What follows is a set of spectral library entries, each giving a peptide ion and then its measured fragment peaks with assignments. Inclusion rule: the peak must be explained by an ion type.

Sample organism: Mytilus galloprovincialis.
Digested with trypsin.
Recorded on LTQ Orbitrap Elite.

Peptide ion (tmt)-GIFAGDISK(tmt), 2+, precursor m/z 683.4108
120.081 11 imm. F
230.170 100 intact tag
244.093 2 internal-AGD
259.197 11 a1
287.192 40 b1
372.280 38 a2
376.276 22 y1
391.160 5 internal-FAGD
400.276 33 b2
463.307 24 y2
519.349 11 a3
547.344 33 b3
576.391 21 y3
590.383 5 a4
618.381 14 b4
675.398 4 b5
691.415 4 y4
748.442 15 y5
790.430 63 b6
819.478 13 y6
903.505 5 b7
966.543 11 y7
990.536 4 b8
1365.809 16 p
Assignment confidence: very strong, 99%